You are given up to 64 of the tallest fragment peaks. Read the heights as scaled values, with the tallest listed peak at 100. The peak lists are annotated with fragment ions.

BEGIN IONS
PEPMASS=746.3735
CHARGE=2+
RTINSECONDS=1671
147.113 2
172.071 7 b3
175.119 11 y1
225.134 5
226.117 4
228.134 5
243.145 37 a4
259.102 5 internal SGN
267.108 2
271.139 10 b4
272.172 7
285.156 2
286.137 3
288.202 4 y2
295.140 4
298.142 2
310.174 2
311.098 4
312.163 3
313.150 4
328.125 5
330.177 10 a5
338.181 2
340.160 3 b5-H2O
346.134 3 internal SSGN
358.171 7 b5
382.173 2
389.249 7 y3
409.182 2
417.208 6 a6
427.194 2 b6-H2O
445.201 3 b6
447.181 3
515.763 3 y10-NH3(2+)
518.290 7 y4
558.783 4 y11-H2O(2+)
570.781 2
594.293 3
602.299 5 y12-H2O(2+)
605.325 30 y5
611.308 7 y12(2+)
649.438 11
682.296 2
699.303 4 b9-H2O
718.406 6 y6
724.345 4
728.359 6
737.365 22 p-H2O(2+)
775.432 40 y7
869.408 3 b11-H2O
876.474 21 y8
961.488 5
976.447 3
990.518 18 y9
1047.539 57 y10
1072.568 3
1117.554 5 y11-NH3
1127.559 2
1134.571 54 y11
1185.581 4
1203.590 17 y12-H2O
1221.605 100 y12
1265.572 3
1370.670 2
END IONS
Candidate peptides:
#1 GGGVSSGNTGLSETLR [99%]
Mods: none
Formula: C59H102N20O25
Monoisotopic mass: 1490.7325 Da
Backbone bonds with an ion: 13 of 15
Precursor neutral mass: 1490.732 Da

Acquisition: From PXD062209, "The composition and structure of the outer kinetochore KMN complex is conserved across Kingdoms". Material from Arabidopsis thaliana was analysed. Arabidopsis cell cultures expressing GSrhino-tagged baits; GSrhino affinity pull-down, on-bead tryptic digestion; LC-MS/MS on Q Exactive; NSAF-based filtering against a control AP-MS dataset. Experimental condition: material: cell suspension culture; extract: GSrhino affinity purification, on-bead digest. Enzyme used for proteolysis: trypsin. Measurements were performed with Q Exactive as the instrument.